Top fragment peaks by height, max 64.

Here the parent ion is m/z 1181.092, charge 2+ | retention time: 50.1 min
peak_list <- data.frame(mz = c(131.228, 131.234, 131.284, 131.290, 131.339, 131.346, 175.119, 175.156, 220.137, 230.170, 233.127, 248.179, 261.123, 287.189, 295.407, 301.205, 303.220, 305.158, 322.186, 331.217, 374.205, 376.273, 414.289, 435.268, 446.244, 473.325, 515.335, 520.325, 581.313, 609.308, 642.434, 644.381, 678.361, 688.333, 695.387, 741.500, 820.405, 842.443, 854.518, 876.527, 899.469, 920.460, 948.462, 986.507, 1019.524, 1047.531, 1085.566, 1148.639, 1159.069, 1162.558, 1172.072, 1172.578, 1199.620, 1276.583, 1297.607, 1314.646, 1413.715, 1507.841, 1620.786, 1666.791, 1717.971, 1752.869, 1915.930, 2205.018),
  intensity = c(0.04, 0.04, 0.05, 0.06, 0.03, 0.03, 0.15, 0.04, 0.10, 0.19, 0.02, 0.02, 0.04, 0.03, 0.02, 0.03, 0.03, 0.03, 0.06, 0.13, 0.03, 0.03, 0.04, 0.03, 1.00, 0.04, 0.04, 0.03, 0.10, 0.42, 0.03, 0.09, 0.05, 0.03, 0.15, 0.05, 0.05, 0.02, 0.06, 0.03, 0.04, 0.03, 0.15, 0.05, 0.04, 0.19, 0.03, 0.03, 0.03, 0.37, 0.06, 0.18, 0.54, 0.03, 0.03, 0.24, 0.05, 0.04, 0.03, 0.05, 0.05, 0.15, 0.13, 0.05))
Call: [TMT6plex]-TDYPNQVN[Deamidated]NVSGFPYIFR
Conf.: 99%
PTMs: a TMT 6/10/11-plex tag on the N-terminus and deamidation on N8; Elemental formula: C106[13C]4H158N25[15N]O32; Share of listed intensity explained: 78%; Bonds covered: 13 of 17; Protein's organism: Oceanidesulfovibrio marinus; Measured neutral mass: 2360.169 Da; Order not shown by the fragments: P4-N5, N9-V10, G12-F13, P14-Y15
Interpreted peaks:
y1 175.12
tag ion 230.17
int YP-CO 233.13
int YP 261.12
a1 303.22
y2-NH3 305.16
y2 322.19
b1 331.22
int PYI 374.21
y3 435.27
b2 446.24
a3 581.31
b3 609.31
y5-NH3 678.36
y5 695.39
b5 820.41
y7 899.47
b6 948.46
y8 986.51
b7 1047.53
b8 1162.56
precursor-H2O²⁺ 1172.07
precursor-NH3²⁺ 1172.58
y10 1199.62
y11 1314.65
y12 1413.72
b13 1666.79
y15 1752.87
y16 1915.93

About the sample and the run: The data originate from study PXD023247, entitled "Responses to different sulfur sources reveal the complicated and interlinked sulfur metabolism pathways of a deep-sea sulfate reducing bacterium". Sample origin: Oceanidesulfovibrio marinus. Cells lysed by sonication in 8 M urea; reduced, alkylated, trypsin digested; TMT labelled, pooled; high-pH reverse-phase fractionation; nanoLC-MS/MS on Q Exactive Plus, NSI positive mode, data-dependent acquisition. Recorded for this sample: run type: fraction series; strain: CS1; material: cells. The protease here was trypsin. Which instrument and fragmentation? Q Exactive Plus and HCD.